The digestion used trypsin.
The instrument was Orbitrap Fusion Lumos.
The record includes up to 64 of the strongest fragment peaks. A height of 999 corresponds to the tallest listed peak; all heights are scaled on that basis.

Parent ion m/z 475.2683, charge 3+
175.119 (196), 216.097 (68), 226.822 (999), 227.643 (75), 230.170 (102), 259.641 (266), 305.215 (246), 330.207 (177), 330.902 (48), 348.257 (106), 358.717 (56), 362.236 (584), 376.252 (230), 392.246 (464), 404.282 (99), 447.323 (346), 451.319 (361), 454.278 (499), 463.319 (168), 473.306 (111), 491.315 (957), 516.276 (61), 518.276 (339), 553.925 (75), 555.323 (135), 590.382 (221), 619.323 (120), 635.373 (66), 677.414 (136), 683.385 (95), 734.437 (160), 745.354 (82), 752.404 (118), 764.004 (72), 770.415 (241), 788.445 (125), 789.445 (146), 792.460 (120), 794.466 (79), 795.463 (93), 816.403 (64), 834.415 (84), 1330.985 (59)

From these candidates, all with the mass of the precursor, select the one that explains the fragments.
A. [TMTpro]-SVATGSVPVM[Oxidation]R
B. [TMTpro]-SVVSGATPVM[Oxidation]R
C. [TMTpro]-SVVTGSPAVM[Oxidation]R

Choose B, [TMTpro]-SVVSGATPVM[Oxidation]R.

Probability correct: 0.99
Peak labels:
y1 175.119
internal SGA 216.097
y4-CH4SO++ 227.643
y4++ 259.641
cleaved tag 305.215
b1 392.246
y4-CH4SO 454.278
a2 463.319
b2-H2O 473.306
b2 491.315
y4 518.276
y5-CH4SO 555.323
b3 590.382
y5 619.323
b4 677.414
y7-CH4SO 683.385
b5 734.437
y8-CH4SO 770.415
y8-H2O 816.403
y8 834.415